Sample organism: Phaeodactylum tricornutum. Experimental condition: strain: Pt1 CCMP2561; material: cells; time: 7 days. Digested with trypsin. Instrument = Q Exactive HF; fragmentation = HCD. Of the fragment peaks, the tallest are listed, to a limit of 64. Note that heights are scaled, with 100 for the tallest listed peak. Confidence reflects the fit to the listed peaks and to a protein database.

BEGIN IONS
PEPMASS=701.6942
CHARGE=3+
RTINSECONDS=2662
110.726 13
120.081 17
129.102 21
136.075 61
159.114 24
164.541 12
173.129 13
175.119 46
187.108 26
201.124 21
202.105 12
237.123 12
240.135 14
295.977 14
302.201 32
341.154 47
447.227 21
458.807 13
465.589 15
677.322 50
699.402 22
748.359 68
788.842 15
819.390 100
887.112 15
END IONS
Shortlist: {"DKGAITIIGGGDSVAATEQSGR": "90%"}
Modified residues: none; Molecular formula: C86H147N27O34; Monoisotopic mass: 2102.0604 Da; Precursor error: +0.2 ppm; Cleavages seen: 6 of 21; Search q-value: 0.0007
Fragment annotation:
m/z 159.114: int(SV-CO)
m/z 175.119: y1+
m/z 187.108: int(SV)
m/z 447.227: y4+
m/z 677.322: y6+
m/z 699.402: b7+
m/z 748.359: y7+
m/z 819.390: y8+